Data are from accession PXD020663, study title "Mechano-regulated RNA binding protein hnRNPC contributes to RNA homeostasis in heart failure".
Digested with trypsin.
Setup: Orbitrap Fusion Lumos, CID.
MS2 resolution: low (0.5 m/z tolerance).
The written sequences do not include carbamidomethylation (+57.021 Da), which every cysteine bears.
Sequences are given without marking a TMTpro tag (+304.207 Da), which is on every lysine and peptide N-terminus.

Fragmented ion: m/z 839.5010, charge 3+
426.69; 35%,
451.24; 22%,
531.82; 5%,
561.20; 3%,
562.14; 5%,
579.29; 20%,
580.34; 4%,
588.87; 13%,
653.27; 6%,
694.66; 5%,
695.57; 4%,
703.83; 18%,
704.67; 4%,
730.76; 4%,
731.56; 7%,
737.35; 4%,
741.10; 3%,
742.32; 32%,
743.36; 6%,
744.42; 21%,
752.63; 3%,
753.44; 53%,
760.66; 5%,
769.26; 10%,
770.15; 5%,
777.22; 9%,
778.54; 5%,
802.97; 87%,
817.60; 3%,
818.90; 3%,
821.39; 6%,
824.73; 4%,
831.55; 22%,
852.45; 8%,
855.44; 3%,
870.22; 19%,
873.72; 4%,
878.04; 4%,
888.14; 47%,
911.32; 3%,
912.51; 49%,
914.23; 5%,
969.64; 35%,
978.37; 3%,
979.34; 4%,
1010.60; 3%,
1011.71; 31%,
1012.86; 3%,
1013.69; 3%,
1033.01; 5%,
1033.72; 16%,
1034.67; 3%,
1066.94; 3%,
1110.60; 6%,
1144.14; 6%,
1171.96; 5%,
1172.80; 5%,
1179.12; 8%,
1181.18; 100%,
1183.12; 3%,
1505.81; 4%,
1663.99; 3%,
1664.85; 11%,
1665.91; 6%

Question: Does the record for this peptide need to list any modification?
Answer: None.

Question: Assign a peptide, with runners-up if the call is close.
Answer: KDPLNETVVGLYQK
Confidence: 0.99
Other contenders: -

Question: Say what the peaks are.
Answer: 451.24: y1 +K, 579.29: y2 +Q, 742.32: y3 +Y, 855.44: y4 +L, 912.51: y5 +G, 1011.71: y6 +V, 1110.60: y7 +V, 1664.85: y12, 737.35: b1 +K, 852.45: b2 +D, 426.69: b2^2, 531.82: b4^2 +PL, 588.87: b5^2 +N, 653.27: b6^2 +E, 703.83: b7^2 +T, 1505.81: b8 +V, 753.44: b8^2, 802.97: b9^2 +V, 831.55: b10^2 +G, 888.14: b11^2 +L, 969.64: b12^2 +Y, 1033.72: b13^2 +Q, 561.20: y2-H2O, 744.42: b8-H2O^2, 580.34: y2 M+1, 743.36: y3 M+1, 1012.86: y6 M+1, 1665.91: y12 M+1

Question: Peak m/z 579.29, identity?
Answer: The annotation at m/z 579.29 is y2, which stands for the last 2 residues (QK), charge 1+.

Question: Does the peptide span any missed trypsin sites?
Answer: After K1; 1 in total.

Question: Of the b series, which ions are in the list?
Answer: b1, b2, b4, b5, b6, b7, b8, b9, b10, b11, b12 and b13.